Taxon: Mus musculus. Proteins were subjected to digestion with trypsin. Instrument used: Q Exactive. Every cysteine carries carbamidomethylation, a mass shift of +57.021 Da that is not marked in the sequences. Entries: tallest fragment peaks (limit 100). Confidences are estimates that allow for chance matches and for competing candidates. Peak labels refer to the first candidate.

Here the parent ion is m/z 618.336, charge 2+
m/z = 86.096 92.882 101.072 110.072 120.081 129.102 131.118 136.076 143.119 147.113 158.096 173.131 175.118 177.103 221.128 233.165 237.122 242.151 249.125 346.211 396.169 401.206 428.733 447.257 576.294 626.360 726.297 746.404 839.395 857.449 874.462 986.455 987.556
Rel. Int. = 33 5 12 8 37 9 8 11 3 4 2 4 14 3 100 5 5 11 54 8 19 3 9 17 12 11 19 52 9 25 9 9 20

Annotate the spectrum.
147.113: y1, 346.211: y3, 447.257: y4, 576.294: y5, 746.404: y7, 874.462: y8, 987.556: y9, 249.125: b2, 129.102: y1-H2O, 857.449: y8-NH3, 428.733: y8-H2O++, 221.128: a2, 242.151: int LQ, 401.206: int GLET, 86.096: immonium L/I, 101.072: immonium Q, 120.081: immonium F

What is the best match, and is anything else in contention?
TFLQGLETQAK
Reliability: 0.99

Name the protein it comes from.
Sex-limited protein (V9GZJ5), residues 292 to 302; the same sequence is also encoded elsewhere (other genes: 1).